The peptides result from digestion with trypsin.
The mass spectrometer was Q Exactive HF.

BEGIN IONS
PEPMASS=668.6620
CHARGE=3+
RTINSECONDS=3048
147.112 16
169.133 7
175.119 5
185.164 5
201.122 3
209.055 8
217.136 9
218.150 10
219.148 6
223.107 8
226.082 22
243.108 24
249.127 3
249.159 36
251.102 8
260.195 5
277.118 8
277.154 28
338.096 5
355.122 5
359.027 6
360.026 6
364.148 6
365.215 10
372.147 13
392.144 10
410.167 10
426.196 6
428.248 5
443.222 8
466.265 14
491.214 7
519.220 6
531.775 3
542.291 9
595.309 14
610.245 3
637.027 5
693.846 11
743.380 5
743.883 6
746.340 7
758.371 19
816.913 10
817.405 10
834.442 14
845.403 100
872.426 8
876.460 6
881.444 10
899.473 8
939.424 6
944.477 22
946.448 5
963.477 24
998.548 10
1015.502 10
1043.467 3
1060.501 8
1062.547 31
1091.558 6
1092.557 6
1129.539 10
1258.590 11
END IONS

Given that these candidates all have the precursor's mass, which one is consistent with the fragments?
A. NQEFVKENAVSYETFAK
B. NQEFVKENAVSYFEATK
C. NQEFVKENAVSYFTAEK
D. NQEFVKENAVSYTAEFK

A. In terms of matched b and y ions, the counts are 19 for A, 16 for B, 16 for C and 16 for D.

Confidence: near certain, 99%
Peak assignments: y1 = 147.112, y2-NH3 = 201.122, y2 = 218.150, int(SY-CO) = 223.107, b2-NH3 = 226.082, b2 = 243.108, int(SY) = 251.102, int(EF) = 277.118, b3-NH3 = 355.122, y3 = 365.215, b3 = 372.147, int(KENA) = 443.222, y4 = 466.265, b4 = 519.220, y5 = 595.309, y12^2+ = 693.846, y13^2+ = 743.380, y13^2+ isotope = 743.883, y6 = 758.371, y14^2+ = 816.913, y7 = 845.403, y15-H2O^2+ = 872.426, y15^2+ = 881.444, y8 = 944.477, y9 = 1015.502, b9-NH3 = 1043.467, b9 = 1060.501, y10 = 1129.539, y11 = 1258.590